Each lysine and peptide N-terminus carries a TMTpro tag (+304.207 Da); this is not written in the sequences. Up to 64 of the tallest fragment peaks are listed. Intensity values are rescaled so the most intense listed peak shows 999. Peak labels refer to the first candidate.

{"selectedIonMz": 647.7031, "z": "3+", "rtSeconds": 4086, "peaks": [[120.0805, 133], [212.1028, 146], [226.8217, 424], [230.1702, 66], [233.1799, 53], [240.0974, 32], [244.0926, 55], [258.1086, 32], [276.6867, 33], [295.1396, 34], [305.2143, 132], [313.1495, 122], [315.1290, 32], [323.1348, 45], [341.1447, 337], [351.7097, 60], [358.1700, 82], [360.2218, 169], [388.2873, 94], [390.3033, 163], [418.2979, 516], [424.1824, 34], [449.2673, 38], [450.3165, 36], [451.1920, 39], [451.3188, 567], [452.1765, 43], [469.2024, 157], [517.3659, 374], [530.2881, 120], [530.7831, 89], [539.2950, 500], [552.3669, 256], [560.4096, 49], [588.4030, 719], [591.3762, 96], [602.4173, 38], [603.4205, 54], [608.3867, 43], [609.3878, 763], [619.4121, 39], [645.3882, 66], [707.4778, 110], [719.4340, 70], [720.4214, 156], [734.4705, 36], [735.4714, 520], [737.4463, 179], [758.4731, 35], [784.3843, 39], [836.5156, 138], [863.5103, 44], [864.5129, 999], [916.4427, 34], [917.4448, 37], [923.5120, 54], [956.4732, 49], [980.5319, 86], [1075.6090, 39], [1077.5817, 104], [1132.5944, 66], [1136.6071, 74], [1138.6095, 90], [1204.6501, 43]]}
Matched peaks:
- 451.32: y1+
- 552.37: y2+
- 276.69: y2++
- 609.39: y3+
- 737.45: y4+
- 923.51: y6+
- 980.53: y7+
- 1077.58: y8+
- 539.30: y8++
- 418.30: b1+
- 517.37: b2+
- 588.40: b3+
- 735.47: b4+
- 864.51: b5+
- 1075.61: b8+
- 1204.65: b9+
- 591.38: y3-H2O+
- 719.43: y4-H2O+
- 720.42: y4-NH3+
- 360.22: y4-H2O++
- 530.29: y8-H2O++
- 530.78: y8-NH3++
- 390.30: a1+
- 560.41: a3+
- 707.48: a4+
- 836.52: a5+
- 212.10: internal PGG
- 240.10: internal EQ-H2O
- 244.09: internal GGE
- 258.11: internal EQ
- 315.13: internal GEQ
- 341.14: internal EPGG
- 469.20: internal PGGEQ
- 120.08: imm. F
- 305.21: intact tag
Peptide: IVAFEPGGEQGTK (prob. 99%)
Formula: C75[13C]14H143N17[15N]4O26
Monoisotopic mass: 1940.0864 Da
Protein match: Probable chemoreceptor glutamine deamidase CheD (cheD, Q6MJE9)
Protein positions: 126-138
Observed mass: 1940.087 Da
Residues whose order the peaks leave open: none

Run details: This one is from Bdellovibrio bacteriovorus HD100. Sample details: strain: HD100 and K-12 MG1655; material: cell pellet; genotype: wild type; medium: Ca/HEPES buffer. Protease: trypsin. Instrument = Orbitrap Fusion Lumos.